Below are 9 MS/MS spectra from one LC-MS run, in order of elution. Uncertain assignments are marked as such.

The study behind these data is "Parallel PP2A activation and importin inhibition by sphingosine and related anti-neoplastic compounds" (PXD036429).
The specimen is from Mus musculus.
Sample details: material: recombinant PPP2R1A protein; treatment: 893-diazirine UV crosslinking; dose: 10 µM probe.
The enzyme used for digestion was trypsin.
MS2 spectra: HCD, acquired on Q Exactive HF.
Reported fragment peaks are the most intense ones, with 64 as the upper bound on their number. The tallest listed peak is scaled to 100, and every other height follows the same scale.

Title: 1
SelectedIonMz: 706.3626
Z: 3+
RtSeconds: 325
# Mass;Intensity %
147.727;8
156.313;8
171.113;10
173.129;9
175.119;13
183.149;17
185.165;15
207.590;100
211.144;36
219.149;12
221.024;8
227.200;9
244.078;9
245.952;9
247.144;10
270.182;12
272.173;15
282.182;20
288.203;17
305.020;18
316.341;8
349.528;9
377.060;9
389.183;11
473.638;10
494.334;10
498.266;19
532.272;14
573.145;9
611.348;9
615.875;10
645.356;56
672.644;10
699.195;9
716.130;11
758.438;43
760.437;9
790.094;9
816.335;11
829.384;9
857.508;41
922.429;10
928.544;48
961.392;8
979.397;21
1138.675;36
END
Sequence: AAADGDDSLYPIAVLIDELR - 0.90
PTMs: none | Precursor error: -1.3 ppm | Explained intensity: 42% | Order not shown by the fragments: A1-L9, P11-I12, D17-E18
Annotation:
- 175.119: y1+
- 282.182: internal PIA
- 288.203: y2+
- 494.334: internal PIAVL
- 532.272: y4+
- 645.356: y5+
- 758.438: y6+
- 816.335: b9+
- 857.508: y7+
- 928.544: y8+
- 961.392: b10-H2O+
- 979.397: b10+
- 1138.675: y10+

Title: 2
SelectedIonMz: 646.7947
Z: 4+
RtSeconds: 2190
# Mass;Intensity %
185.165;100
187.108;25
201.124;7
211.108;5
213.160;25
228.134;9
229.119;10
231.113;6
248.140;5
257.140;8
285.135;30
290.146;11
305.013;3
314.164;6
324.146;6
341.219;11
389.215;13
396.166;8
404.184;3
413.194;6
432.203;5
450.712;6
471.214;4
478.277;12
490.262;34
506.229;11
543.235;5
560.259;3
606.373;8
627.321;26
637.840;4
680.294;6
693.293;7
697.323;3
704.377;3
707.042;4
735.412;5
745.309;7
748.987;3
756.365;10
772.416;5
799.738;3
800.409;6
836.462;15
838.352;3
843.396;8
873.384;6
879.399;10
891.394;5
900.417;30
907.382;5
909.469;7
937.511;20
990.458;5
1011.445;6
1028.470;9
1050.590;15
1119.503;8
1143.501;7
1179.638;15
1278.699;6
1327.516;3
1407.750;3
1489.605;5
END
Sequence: LVQFHFHWGSSDDQGSEHTVDR - 0.99
PTMs: none | Precursor error: -1.2 ppm | Explained intensity: 63% | Order not shown by the fragments: L1-V2, F4-F6, G9-D12, D21-R22
Annotation:
- 185.165: a2+
- 201.124: internal TV
- 213.160: b2+
- 228.134: internal VQ
- 257.140: internal FH-CO
- 285.135: internal FH
- 290.146: y2+
- 314.164: y5++
- 324.146: internal HW
- 341.219: b3+
- 389.215: y3+
- 413.194: y7-H2O++
- 432.203: internal FHF
- 450.712: y8++
- 471.214: internal FHW
- 490.262: y4+
- 506.229: y9-NH3++
- 560.259: internal QFHF
- 627.321: y5+
- 745.309: y14++
- 756.365: y6+
- 772.416: b6+
- 838.352: y15++
- 843.396: y7+
- 900.417: y8+
- 909.469: b7+
- 1011.445: y9-NH3+
- 1028.470: y9+
- 1143.501: y10+
- 1489.605: y14+

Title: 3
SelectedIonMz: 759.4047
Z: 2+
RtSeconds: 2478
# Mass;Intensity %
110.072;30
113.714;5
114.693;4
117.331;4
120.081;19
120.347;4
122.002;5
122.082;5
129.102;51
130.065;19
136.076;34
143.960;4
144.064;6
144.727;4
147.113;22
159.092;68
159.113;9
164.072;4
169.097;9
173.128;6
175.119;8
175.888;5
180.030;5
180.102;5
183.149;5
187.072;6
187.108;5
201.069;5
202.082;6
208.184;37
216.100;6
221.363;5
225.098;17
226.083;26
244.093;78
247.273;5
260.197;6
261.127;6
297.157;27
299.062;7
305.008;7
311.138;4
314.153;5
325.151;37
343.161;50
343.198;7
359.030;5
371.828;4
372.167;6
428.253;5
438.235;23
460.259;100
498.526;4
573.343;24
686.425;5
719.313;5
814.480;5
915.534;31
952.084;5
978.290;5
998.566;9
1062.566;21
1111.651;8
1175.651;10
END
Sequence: ENVIM(ox)TQILPCIK - 0.99
PTMs: oxidation on M5 | Precursor error: -2.9 ppm | Explained intensity: 55% | Order not shown by the fragments: E1-N2, P10-C11
Annotation:
- 129.102: y1-H2O+
- 147.113: y1+
- 201.069: internal PC
- 216.100: a2+
- 226.083: b2-H2O+
- 244.093: b2+
- 260.197: y2+
- 261.127: internal IM(ox)
- 314.153: internal LPC
- 325.151: b3-H2O+
- 343.161: b3+
- 343.198: internal TQI
- 438.235: b4-H2O+
- 460.259: y4+
- 573.343: y5+
- 686.425: y6+
- 814.480: y7+
- 915.534: y8+
- 998.566: y9-CH4SO+
- 1062.566: y9+
- 1111.651: y10-CH4SO+
- 1175.651: y10+

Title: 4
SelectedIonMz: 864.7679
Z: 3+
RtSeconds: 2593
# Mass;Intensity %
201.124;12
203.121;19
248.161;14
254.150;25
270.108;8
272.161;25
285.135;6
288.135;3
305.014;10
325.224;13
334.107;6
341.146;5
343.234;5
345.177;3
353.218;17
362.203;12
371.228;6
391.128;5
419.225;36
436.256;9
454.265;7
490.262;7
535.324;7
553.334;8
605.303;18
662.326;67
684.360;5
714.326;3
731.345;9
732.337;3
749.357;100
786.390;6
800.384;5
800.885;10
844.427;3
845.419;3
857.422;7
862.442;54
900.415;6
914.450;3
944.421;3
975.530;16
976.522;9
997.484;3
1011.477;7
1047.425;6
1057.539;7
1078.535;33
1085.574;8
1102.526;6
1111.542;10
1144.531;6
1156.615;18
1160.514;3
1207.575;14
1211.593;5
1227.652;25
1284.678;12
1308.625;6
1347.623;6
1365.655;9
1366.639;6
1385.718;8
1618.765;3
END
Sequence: VATVSLPRSCAAAGTECLISGWGNTK - 0.99
PTMs: none | Precursor error: -0.7 ppm | Explained intensity: 80% | Order not shown by the fragments: V1-A2, S5-L6, P7-A11, T25-K26
Annotation:
- 201.124: internal TV
- 248.161: y2+
- 254.150: b3-H2O+
- 272.161: b3+
- 334.107: internal TEC
- 343.234: a4+
- 345.177: y3-NH3+
- 353.218: b4-H2O+
- 362.203: y3+
- 371.228: b4+
- 391.128: internal GTEC
- 419.225: y4+
- 553.334: b6-H2O+
- 605.303: y5+
- 662.326: y6+
- 684.360: b15-H2O++
- 731.345: y7-H2O+
- 732.337: y7-NH3+
- 749.357: y7+
- 800.384: b17-H2O++
- 800.885: b17-H2O++ iso1
- 844.427: y8-H2O+
- 845.419: y8-NH3+
- 857.422: b18-NH3++
- 862.442: y8+
- 975.530: y9+
- 1011.477: y20++
- 1078.535: y10+
- 1085.574: b11+
- 1102.526: y22-H2O++
- 1111.542: y22++
- 1156.615: b12+
- 1207.575: y11+
- 1211.593: y24++
- 1227.652: b13+
- 1284.678: b14+
- 1308.625: y12+
- 1365.655: y13+
- 1385.718: b15+

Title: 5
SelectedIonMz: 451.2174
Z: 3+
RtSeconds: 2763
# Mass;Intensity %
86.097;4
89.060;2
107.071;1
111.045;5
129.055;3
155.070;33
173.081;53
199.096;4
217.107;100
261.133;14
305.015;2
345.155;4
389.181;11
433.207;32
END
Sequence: FGVESGDARGSGGR - 0.60
Annotation:
- 217.107: y5++
- 433.207: b4+

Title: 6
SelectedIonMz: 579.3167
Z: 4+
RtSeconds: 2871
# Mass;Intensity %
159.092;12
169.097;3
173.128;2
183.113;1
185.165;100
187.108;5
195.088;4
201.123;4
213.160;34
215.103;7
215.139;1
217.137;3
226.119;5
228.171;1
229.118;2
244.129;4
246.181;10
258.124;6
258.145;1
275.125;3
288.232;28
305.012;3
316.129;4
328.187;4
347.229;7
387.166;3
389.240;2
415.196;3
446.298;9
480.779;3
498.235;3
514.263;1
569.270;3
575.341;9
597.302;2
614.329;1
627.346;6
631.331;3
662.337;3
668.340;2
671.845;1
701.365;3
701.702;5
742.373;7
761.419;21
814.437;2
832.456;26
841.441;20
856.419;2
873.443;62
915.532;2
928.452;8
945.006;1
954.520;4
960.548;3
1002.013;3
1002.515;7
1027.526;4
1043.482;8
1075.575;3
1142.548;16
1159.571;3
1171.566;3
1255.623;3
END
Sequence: VLVDLERLDWDKAWEVTVK - 0.99
PTMs: none | Precursor error: +0.4 ppm | Explained intensity: 59% | Order not shown by the fragments: V1-L2, D4-D9, V18-K19
Annotation:
- 159.092: Imm-W
- 173.128: internal VT-CO
- 183.113: internal VT-H2O
- 185.165: a2+
- 187.108: internal VD-CO
- 201.123: internal VT
- 213.160: b2+
- 215.103: internal VD
- 215.139: y4-NH3++
- 228.171: y2-H2O+
- 229.118: internal DL
- 244.129: internal DK
- 246.181: y2+
- 258.124: internal AW
- 316.129: internal WE
- 328.187: internal LVD
- 347.229: y3+
- 387.166: internal AWE
- 415.196: internal LDW
- 446.298: y4+
- 480.779: y8++
- 514.263: internal DLER
- 575.341: y5+
- 631.331: y10++
- 668.340: y16+++
- 701.365: y17+++
- 701.702: y17+++ iso1
- 761.419: y6+
- 814.437: y7-H2O+
- 832.456: y7+
- 960.548: y8+
- 1002.013: y16++
- 1002.515: y16++ iso1
- 1075.575: y9+

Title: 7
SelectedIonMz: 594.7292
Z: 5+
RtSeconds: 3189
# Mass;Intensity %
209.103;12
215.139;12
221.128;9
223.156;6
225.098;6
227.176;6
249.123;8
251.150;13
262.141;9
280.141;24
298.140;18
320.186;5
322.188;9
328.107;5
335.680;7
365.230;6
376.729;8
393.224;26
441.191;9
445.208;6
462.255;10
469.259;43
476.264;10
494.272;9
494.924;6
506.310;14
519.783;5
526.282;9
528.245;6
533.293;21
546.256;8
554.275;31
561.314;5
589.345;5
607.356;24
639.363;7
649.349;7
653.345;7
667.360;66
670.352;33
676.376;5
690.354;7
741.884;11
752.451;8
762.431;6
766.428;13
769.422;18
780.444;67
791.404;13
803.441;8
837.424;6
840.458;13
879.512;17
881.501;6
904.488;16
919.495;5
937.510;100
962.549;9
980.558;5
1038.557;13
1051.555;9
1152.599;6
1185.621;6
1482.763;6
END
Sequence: LLSHSLLVTLASHLPSDFTPAVHASLDK - 0.90
PTMs: none | Precursor error: +2.5 ppm | Explained intensity: 33% | Order not shown by the fragments: S3-D17, S25-L26, D27-K28
Annotation:
- 227.176: b2+
- 262.141: y2+
- 335.680: y6++
- 462.255: y4+
- 469.259: y9++
- 476.264: internal PAVHA
- 519.783: y10++
- 533.293: y5+
- 670.352: y6+
- 769.422: y7+
- 840.458: y8+
- 919.495: y9-H2O+
- 937.510: y9+
- 1038.557: y10+
- 1185.621: y11+

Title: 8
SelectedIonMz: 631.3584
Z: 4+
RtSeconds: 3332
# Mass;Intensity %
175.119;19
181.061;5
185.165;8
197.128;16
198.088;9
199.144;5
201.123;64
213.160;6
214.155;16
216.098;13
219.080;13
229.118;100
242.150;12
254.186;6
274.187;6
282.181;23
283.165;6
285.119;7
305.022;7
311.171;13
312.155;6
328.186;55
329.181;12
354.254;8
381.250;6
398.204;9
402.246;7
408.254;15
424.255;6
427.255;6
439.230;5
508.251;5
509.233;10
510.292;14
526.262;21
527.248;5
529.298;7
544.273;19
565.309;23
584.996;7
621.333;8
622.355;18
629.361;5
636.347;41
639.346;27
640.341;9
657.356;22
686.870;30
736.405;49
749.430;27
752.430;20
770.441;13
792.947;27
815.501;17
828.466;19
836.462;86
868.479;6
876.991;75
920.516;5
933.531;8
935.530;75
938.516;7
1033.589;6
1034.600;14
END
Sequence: QLSQSLLPAIVELAEDAKWRVR - 0.99
PTMs: none | Precursor error: +1.1 ppm | Explained intensity: 53% | Order not shown by the fragments: Q1-L2, L13-D16, A17-R20
Annotation:
- 175.119: y1+
- 185.165: internal IV-CO
- 198.088: internal SQ-H2O
- 201.123: internal LS
- 213.160: internal IV
- 214.155: a2+
- 216.098: internal SQ
- 242.150: b2+
- 274.187: y2+
- 282.181: internal LPA
- 311.171: b3-H2O+
- 312.155: b3-NH3+
- 329.181: b3+
- 381.250: internal PAIV
- 408.254: y6++
- 439.230: b4-H2O+
- 510.292: internal PAIVE
- 526.262: b5-H2O+
- 527.248: b5-NH3+
- 544.273: b5+
- 584.996: y15+++
- 622.355: y10++
- 629.361: a6+
- 639.346: b6-H2O+
- 657.356: b6+
- 686.870: y11++
- 736.405: y12++
- 752.430: b7-H2O+
- 770.441: b7+
- 792.947: y13++
- 815.501: y6+
- 828.466: y14++
- 868.479: y15-NH3++
- 876.991: y15++
- 920.516: b9-H2O+
- 933.531: y16++
- 1033.589: y18++
Likely also present: DLVVSLAYQVR (2+, m/z 631.86): b2+ 229.118, b3+ 328.186, y3+ 402.246, b4+ 427.255, y4+ 565.309, y5+ 636.347, y6+ 749.430, y7+ 836.462, y8+ 935.530, y9+ 1034.600

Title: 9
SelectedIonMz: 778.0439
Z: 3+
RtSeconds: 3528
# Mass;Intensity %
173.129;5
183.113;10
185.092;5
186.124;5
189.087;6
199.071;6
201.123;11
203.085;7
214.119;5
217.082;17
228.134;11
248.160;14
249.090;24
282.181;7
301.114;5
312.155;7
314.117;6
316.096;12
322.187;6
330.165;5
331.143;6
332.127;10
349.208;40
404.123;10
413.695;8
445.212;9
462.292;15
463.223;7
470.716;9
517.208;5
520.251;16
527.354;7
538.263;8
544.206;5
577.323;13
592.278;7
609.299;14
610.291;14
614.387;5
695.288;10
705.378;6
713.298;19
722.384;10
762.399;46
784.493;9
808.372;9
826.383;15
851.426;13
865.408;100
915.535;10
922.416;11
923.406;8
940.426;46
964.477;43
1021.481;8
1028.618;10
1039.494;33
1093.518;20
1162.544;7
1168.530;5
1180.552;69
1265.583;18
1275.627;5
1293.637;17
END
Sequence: M(ox)TTLFCINVLSEVCGQDITTK - 0.99
PTMs: oxidation on M1 | Precursor error: -2.6 ppm | Explained intensity: 81% | Order not shown by the fragments: M1-T2, T3-L4, T20-K21
Annotation:
- 173.129: internal LS-CO
- 183.113: internal LS-H2O
- 185.092: b2-CH4SO+
- 186.124: internal NV-CO
- 189.087: internal SE-CO
- 199.071: internal SE-H2O
- 201.123: internal LS
- 203.085: internal VC
- 214.119: internal NV
- 217.082: internal SE
- 228.134: internal IN
- 248.160: y2+
- 249.090: b2+
- 301.114: internal GQD
- 312.155: internal LSE-H2O
- 330.165: internal LSE
- 331.143: internal CIN
- 332.127: b3-H2O+
- 349.208: y3+
- 404.123: internal CGQD
- 445.212: b4-H2O+
- 462.292: y4+
- 463.223: b4+
- 538.263: y10-H2O++
- 577.323: y5+
- 592.278: b5-H2O+
- 610.291: b5+
- 695.288: b6-H2O+
- 705.378: y6+
- 713.298: b6+
- 762.399: y7+
- 808.372: b7-H2O+
- 826.383: b7+
- 865.408: y8+
- 922.416: b8-H2O+
- 923.406: b8-NH3+
- 940.426: b8+
- 964.477: y9+
- 1021.481: b9-H2O+
- 1039.494: b9+
- 1093.518: y10+
- 1162.544: y11-H2O+
- 1180.552: y11+
- 1275.627: y12-H2O+
- 1293.637: y12+